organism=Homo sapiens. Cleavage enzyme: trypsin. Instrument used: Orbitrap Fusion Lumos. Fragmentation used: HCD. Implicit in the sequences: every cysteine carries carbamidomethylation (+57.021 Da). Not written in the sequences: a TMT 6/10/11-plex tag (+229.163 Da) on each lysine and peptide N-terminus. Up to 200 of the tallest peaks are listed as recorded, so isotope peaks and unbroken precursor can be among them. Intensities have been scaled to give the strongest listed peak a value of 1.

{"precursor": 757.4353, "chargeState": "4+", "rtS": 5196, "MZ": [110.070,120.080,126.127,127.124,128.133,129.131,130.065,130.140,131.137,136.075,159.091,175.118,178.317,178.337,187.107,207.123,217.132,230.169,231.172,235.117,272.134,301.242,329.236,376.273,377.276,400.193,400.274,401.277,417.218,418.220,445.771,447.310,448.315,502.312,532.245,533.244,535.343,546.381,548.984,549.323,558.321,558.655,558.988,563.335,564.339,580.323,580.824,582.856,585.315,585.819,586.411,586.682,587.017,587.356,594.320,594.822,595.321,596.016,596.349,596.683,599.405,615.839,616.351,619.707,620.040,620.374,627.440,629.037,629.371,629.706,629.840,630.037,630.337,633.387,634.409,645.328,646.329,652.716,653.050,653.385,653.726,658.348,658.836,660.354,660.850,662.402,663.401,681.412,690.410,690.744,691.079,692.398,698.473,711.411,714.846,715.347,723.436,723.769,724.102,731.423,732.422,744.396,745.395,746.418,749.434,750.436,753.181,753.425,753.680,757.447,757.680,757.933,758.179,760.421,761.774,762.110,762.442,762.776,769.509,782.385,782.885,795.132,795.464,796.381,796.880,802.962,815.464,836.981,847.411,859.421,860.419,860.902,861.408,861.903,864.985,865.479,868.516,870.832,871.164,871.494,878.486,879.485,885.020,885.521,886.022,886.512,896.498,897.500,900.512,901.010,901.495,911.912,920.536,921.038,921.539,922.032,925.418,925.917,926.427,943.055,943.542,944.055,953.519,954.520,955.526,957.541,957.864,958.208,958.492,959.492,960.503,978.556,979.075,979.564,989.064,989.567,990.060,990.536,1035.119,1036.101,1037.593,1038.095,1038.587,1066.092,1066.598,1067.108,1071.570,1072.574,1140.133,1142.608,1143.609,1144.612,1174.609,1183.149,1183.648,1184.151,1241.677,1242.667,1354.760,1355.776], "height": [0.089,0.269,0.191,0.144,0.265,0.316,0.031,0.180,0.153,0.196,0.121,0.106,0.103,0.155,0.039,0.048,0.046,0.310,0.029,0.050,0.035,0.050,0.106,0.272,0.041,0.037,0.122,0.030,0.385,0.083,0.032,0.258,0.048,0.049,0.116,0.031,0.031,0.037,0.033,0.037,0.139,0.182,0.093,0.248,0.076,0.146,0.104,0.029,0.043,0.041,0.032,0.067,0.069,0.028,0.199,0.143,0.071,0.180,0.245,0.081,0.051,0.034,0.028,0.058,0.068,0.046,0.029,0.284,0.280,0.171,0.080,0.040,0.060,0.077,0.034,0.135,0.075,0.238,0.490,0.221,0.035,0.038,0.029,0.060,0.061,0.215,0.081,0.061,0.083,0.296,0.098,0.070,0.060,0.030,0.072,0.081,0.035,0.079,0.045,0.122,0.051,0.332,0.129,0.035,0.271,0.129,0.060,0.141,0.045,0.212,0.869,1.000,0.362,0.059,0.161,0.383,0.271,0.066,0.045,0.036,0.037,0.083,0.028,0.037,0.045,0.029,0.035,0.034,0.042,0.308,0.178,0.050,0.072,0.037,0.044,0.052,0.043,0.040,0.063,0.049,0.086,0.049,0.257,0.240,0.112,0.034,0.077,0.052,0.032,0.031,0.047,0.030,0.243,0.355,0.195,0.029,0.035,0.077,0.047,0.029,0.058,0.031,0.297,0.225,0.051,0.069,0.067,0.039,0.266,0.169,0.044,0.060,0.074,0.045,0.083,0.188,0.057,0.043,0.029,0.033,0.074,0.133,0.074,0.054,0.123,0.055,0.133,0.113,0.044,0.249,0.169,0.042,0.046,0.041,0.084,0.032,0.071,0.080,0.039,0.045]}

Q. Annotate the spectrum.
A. 653.050: b15 3+ isotope; 417.218: y3; 762.110: b18 3+ isotope; 921.038: y15 2+ isotope; 744.396: y6; 129.131: tag reporter; 230.169: tag ion; 859.421: y7; 953.519: b7; 629.037: b14 3+; 629.371: b14 3+ isotope; 749.434: b5; 762.442: b18 3+ 2nd isotope; 120.080: immonium F; 958.492: y8; 128.133: tag reporter; 885.020: y14 2+; 1142.608: y10; 563.335: b3; 596.349: b13 3+ isotope; 920.536: y15 2+; 885.521: y14 2+ isotope; 652.716: b15 3+; 954.520: b7 isotope; 653.385: b15 3+ 2nd isotope; 662.402: b4; 594.320: b9 2+; 136.075: immonium Y; 921.539: y15 2+ 2nd isotope; 126.127: tag reporter; 989.567: y16 2+ isotope; 558.655: b12 3+ isotope; 130.140: tag reporter; 596.016: b13 3+; 860.419: y7 isotope; 629.706: b14 3+ 2nd isotope; 959.492: y8 isotope; 1143.609: y10 isotope; 761.774: b18 3+; 131.137: tag reporter; 127.124: tag reporter; 594.822: b9 2+ isotope; 558.321: b12 3+; 645.328: y5; 1038.095: y17 2+ isotope; 1071.570: y9; 745.395: y6 isotope; 750.436: b5 isotope; 731.423: b5-H2O; 400.274: b2; 532.245: y4; 1072.574: y9 isotope; 886.022: y14 2+ 2nd isotope; 175.118: y1; 329.236: b1; 558.988: b12 3+ 2nd isotope; 110.070: immonium H; 878.486: b6-H2O; 1183.648: y20 2+ isotope; 989.064: y16 2+; 690.410: b16 3+; 418.220: y3 isotope; 663.401: b4 isotope; 596.683: b13 3+ 2nd isotope; 629.840: b10 2+; 723.769: b17 3+ isotope; 896.498: b6; 564.339: b3 isotope; 646.329: y5 isotope; 1037.593: y17 2+; 595.321: b9 2+ 2nd isotope; 1241.677: y11; 762.776: b18 3+ 3rd isotope; 871.164: b21 3+ isotope; 630.337: b10 2+ isotope; 897.500: b6 isotope; 732.422: b5-H2O isotope; 599.405: AGKL internal; 955.526: b7 2nd isotope; 301.242: a1; 235.117: PH internal; 871.494: b21 3+ 2nd isotope; 879.485: b6-H2O isotope; 207.123: PH-CO internal; 1355.776: y12 isotope; 724.102: b17 3+ 2nd isotope; 960.503: y8 2nd isotope; 585.315: b9-H2O 2+; 1144.612: y10 2nd isotope; 585.819: b9-H2O 2+ isotope; 1183.149: y20 2+; 870.832: b21 3+; 630.037: b14 3+ 3rd isotope; 1354.760: y12; 187.107: VS internal; 658.348: b11 2+; 400.193: y3-NH3; 272.134: y2-NH3; 723.436: b17 3+; 634.409: a4; 836.981: b12 2+; 1184.151: y20 2+ 2nd isotope; 533.244: y4 isotope; 535.343: a3; 401.277: b2 isotope; 231.172: tag ion isotope; 943.055: b14 2+; 1035.119: b16 2+

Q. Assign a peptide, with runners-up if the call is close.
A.
1. VAYVSFGPHAGKLVAIVDVIDQNR | 99%

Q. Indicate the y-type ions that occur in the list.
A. y1, y3, y4, y5, y6, y7, y8, y9, y10, y11, y12, y14, y15, y16, y17 and y20.

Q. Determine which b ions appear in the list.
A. b1, b2, b3, b4, b5, b6, b7, b9, b10, b11, b12, b13, b14, b15, b16, b17, b18 and b21.

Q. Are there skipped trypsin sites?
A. 1 altogether: after K12.